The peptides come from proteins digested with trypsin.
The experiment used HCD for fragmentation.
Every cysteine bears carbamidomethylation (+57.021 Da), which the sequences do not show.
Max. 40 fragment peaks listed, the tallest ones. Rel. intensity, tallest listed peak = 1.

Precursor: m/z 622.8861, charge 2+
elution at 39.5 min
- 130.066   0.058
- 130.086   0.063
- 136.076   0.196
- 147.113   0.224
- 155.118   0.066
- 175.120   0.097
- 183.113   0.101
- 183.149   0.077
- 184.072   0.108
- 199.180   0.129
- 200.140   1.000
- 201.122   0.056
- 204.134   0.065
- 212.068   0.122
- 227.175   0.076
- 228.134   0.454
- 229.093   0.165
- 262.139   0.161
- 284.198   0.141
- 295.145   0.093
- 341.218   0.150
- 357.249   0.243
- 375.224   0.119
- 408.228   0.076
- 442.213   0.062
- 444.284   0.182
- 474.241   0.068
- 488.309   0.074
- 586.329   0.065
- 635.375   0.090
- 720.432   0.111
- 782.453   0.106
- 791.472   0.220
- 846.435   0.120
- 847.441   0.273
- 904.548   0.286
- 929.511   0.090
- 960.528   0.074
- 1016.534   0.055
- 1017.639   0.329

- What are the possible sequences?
  NIIIAYLSPIK - firm

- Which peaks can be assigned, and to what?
  130.086 = y1-NH3, 136.076 = imm(Y), 147.113 = y1, 183.113 = int LS-H2O, 199.180 = int II-CO, 200.140 = a2, 201.122 = int LS, 227.175 = int II, 228.134 = b2, 341.218 = b3, 357.249 = y3, 444.284 = y4, 720.432 = y6, 791.472 = y7, 904.548 = y8, 1017.639 = y9
Apparently also in the isolation window: NNSFFFLIDK, charge 2, m/z 622.82; its peaks: 229.093 = b2, 262.139 = y2, 375.224 = y3, 488.309 = y4, 635.375 = y5, 782.453 = y6, 929.511 = y7